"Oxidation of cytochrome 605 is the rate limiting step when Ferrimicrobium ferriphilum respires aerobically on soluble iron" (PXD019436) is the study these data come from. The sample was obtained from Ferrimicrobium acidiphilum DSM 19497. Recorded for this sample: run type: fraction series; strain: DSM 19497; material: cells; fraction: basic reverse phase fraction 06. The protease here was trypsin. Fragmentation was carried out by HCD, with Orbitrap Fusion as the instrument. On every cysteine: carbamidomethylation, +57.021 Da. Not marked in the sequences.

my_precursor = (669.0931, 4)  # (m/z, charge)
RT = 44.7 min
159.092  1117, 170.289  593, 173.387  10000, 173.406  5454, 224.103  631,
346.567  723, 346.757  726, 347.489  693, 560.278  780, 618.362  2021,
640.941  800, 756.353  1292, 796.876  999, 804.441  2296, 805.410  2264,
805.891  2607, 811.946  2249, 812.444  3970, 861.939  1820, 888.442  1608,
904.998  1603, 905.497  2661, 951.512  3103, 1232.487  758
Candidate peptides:
1. YKWSNGESVTSRDVIFWMNLLK	possible, 60%
Observed mass: 2672.343 Da
Interpreted peaks:
* 618.36 = y5
* 804.44 = y6 +W
* 951.51 = y7 +F
* 811.95 = y13++
* 905.00 = y15++ +SV
* 861.94 = b15++
* 796.88 = b14-NH3++
* 159.09 = imm. W
* 812.44 = y13++ isotope
* 905.50 = y15++ isotope